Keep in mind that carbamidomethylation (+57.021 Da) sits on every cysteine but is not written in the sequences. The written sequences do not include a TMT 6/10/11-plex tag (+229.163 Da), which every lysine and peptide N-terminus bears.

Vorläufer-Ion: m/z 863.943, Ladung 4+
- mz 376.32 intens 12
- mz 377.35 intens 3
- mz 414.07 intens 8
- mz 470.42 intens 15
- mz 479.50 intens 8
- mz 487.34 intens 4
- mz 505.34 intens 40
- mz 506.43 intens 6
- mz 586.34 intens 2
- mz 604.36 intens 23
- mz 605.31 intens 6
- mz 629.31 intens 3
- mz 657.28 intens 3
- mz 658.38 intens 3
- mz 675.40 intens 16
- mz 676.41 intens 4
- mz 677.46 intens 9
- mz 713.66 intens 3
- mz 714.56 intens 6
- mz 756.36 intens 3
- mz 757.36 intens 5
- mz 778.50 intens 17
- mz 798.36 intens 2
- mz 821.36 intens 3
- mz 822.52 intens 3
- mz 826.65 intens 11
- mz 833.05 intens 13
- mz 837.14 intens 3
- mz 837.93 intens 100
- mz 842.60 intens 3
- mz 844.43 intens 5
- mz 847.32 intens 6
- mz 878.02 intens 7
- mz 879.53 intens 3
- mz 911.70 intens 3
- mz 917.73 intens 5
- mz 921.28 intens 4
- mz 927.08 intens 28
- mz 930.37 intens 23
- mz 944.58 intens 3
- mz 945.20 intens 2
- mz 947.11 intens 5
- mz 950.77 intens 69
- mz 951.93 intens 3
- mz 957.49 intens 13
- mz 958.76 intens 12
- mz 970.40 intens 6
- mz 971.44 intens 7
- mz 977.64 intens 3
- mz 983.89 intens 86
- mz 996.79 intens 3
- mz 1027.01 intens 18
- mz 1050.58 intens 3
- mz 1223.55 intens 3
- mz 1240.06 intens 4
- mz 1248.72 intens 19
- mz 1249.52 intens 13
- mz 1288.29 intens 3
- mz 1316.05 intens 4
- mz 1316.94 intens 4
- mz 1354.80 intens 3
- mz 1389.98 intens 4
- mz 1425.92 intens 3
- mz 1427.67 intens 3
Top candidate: LASGAQSIPADIPAHAEGPSSEEEGFAVEK (almost certain, 99%)
Modified residues: only the fixed ones
Chemical formula: C145[13C]8H240N36[15N]2O52
Calculated mass: 3451.7513 Da
Explained intensity: 32%
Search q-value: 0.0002
Organism: Mus musculus
Observed mass: 3451.743 Da
Peak labels:
y1 376.32
y2 505.34
y3 604.36
y4 675.40
y6 879.53
y22(2+) 1248.72
y22(3+) 833.05
b5 629.31
b6 757.36
b7 844.43
b8 957.49
b17(2+) 930.37
b18(2+) 958.76
b25(2+) 1316.05
y2-H2O 487.34
y3-H2O 586.34
y4-NH3 658.38
y10(2+) or b12(2+) 677.46
y1+i 377.35
y2+i 506.43
y3+i 605.31
y4+i 676.41

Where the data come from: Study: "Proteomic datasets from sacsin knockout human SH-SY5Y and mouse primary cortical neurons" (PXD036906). The sample is from Mus musculus. Digestion was done with trypsin. Ion dissociation was performed by CID. Fragment m/z values are accurate only to about 0.5.